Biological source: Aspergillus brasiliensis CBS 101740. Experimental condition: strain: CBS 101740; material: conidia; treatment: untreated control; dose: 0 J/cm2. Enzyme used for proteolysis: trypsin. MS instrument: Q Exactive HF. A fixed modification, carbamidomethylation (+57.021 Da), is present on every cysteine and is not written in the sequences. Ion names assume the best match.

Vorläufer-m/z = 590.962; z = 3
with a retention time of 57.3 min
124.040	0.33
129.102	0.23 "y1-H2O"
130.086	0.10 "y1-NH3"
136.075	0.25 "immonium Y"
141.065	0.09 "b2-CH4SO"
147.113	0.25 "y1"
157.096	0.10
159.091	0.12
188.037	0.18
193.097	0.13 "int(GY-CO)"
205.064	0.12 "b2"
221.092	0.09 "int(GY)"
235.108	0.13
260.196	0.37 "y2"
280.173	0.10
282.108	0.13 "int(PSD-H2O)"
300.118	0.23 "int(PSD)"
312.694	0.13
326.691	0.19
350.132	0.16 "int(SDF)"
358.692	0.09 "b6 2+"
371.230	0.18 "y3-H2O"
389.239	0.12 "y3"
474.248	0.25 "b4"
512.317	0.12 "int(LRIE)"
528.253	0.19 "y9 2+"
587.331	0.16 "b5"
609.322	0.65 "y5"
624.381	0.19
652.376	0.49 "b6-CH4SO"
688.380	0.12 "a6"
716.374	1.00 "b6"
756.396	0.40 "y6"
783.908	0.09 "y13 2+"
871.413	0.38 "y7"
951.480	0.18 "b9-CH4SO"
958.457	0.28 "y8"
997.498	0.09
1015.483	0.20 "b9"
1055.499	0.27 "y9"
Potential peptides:
* GM[Oxidation]LRIEPSDFGYELK (near certain, 99%)
Modifications: oxidation on M2; Monoisotopic mass: 1769.8658 Da; Explained intensity: 82%; Stretches of unproven order: G1-M2, L3-R4, G11-Y12